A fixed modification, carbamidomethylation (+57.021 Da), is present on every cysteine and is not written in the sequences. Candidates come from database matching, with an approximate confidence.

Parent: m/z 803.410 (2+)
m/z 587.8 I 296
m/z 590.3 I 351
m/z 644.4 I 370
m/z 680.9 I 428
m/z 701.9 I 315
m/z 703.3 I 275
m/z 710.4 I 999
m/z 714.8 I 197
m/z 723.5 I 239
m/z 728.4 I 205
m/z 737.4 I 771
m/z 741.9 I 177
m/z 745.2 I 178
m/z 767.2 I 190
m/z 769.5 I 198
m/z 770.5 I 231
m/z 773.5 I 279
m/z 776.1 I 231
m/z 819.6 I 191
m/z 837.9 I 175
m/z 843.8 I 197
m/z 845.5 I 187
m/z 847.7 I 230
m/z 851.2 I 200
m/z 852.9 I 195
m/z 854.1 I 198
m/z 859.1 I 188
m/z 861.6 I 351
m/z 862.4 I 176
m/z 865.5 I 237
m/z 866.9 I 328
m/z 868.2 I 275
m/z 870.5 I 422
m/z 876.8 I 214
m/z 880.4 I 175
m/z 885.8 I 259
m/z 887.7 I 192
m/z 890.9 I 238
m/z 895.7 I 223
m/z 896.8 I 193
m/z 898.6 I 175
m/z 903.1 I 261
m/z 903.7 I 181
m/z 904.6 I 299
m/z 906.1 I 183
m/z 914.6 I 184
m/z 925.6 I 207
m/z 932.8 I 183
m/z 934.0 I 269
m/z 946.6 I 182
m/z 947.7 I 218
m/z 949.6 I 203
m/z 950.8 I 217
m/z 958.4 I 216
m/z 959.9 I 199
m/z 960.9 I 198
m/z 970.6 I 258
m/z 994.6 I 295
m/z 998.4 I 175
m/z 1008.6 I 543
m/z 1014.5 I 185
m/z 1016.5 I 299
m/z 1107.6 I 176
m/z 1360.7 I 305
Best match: DAPSQVFSAISKQ[+0.9840]LN
Probability: 0.95
Modifications: deamidation on Q13 | Formula: C70H112N18O25 | Matched intensity: 29% | Cleavages seen: 8 of 14 | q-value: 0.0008 | Taxon: Schizosaccharomyces pombe | Observed mass: 1604.805 Da | Residues the ladder does not order: D1-A2, P3-Q5, S8-A9, S11-Q13
What each peak is: y5+ 590.3 | y6+ +I 703.3 | y8+ +SA 861.6 | y9+ +F 1008.6 | y10+ +V 1107.6 | y13++ +PSQ 710.4 | b10+ 1016.5 | b13+ +SKQ[+0.9840] 1360.7 | b13++ 680.9 | b14++ +L 737.4 | b10-H2O+ 998.4 | y8+ iso1 862.4

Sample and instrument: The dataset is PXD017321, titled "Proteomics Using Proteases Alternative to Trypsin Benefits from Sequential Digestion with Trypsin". Source organism: Schizosaccharomyces pombe OY26. The sample: strain: oy26; material: whole cell lysate; extract: in-gel digest with AspN. The peptides result from digestion with Asp-N. Spectra were recorded on LTQ Orbitrap Elite using CID fragmentation. MS2 resolution: low (0.5 m/z tolerance).